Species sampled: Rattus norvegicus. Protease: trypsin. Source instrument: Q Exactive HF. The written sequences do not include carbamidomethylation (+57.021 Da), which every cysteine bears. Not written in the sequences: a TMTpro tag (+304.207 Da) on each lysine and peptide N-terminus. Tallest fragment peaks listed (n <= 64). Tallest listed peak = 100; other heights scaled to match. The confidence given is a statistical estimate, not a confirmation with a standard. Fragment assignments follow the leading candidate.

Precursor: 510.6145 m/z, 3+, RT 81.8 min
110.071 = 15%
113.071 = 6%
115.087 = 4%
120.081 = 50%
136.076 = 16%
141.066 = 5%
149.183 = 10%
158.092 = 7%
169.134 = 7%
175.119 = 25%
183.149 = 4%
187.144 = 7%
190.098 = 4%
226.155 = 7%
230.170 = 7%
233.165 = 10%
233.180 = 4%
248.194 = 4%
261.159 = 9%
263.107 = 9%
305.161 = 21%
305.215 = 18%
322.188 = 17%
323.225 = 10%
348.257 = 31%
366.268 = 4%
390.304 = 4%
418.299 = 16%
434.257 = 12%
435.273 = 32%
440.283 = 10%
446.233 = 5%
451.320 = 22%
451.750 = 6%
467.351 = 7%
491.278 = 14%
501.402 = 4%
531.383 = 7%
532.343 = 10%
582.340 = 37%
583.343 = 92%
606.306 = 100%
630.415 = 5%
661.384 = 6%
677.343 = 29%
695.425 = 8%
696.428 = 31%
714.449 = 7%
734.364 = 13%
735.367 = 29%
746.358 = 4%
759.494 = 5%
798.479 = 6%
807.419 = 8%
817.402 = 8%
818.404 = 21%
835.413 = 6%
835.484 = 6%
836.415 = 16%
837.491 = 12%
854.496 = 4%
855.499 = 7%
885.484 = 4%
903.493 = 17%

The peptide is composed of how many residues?
A total of 11 residues.

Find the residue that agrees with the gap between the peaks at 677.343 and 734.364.
The two peaks differ by 57.021; this matches glycine (G), residue mass 57.021.

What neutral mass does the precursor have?
In daltons, 1528.822, from (m/z − 1.00728) × 3.

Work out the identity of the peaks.
y1 +R at 175.119, y2 +F at 322.188, y3 +L at 435.273, y4 +F at 582.340, y5 +I at 695.425, b1 +E at 434.257, b2 +G at 491.278, b3 +D at 606.306, b4 +A at 677.343, b5 +G at 734.364, b6 +T at 835.413, y1-17 at 158.092, y2-17 at 305.161, y7-18 at 835.484, b6-18 at 817.402, a6 at 807.419, IF-28 internal at 233.165, IF internal at 261.159, immonium F at 120.081, tag ion at 305.215

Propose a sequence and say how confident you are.
EGDAGTIFLFR (confidence 99%)